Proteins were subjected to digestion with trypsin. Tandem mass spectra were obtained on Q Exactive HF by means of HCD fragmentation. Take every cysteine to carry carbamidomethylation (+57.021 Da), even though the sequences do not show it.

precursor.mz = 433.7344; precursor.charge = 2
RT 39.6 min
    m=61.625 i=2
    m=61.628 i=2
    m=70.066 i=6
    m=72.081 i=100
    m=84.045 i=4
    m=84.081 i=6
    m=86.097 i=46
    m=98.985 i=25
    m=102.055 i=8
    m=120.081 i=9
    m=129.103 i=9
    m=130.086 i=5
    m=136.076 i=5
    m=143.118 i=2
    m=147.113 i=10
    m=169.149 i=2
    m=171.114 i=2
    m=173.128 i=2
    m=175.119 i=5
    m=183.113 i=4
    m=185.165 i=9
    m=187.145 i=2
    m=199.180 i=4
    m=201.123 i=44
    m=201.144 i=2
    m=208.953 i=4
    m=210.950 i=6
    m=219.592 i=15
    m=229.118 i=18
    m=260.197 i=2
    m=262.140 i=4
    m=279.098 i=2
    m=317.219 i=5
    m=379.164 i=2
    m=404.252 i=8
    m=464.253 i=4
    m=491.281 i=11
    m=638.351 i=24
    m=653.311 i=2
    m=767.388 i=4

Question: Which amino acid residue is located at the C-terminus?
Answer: That is lysine (K).

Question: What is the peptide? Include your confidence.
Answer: VEFSSGLK, probability 99%

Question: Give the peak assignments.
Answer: 147.113 [y1], 260.197 [y2], 317.219 [y3], 404.252 [y4], 491.281 [y5], 638.351 [y6], 767.388 [y7], 229.118 [b2], 129.103 [y1-18], 130.086 [y1-17], 201.123 [a2], 143.118 [internal GL-28], 171.114 [internal GL], 379.164 [internal FSSG], 72.081 [Imm-V], 84.045 [Imm-E-18], 84.081 [Imm-K-17], 86.097 [Imm-L/I], 102.055 [Imm-E], 120.081 [Imm-F]

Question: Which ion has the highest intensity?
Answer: That peak, m/z 72.081, is Imm-V: the immonium ion of valine.

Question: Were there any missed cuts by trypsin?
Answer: None were missed.